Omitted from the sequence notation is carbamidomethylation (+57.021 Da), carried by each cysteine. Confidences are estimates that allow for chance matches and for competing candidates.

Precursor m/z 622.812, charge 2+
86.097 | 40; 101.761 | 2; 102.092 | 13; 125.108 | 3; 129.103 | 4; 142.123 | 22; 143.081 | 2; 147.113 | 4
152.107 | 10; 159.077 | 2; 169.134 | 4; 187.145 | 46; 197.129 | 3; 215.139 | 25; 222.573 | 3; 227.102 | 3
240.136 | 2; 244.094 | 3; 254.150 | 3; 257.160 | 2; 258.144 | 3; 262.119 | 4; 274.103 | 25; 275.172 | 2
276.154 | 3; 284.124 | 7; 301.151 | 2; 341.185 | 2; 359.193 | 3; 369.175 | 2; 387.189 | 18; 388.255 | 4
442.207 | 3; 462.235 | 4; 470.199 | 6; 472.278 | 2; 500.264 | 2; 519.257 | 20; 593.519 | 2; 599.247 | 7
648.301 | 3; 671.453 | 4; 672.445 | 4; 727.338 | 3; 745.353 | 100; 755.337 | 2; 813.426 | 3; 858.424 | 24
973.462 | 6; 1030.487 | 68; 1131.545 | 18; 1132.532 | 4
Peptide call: LTGDLPEGWEK [confident]
Chemical formula: C56H85N13O19; Calculated monoisotopic mass: 1243.6085 Da; Protein: Transketolase (BJF96_g2608, A0A2J8FS45); Location: 334-344; Species: Verticillium dahliae; Order taken from the database: none
Assigned peaks: immonium L/I (86.097), y1-18 (129.103), y1 (147.113), TG internal (159.077), a2 (187.145), b2-18 (197.129), b2 (215.139), PE internal (227.102), b3-18 (254.150), y2-18 (258.144), TGD internal (274.103), y2 (276.154), PEG internal (284.124), a4 (359.193), b4-18 (369.175), b4 (387.189), y3 (462.235), a5 (472.278), b5 (500.264), y4 (519.257), PEGWE internal (599.247), y5 (648.301), y6-18 (727.338), y6 (745.353), y7 (858.424), y8 (973.462), y9 (1030.487), y10 (1131.545)

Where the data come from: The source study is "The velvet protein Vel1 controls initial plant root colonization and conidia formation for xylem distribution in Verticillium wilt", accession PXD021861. Species: Verticillium dahliae JR2. The digesting enzyme was trypsin. Instrument | Q Exactive HF. Multiply charged fragments may be listed at their singly charged m/z, since the data were charge-deconvoluted.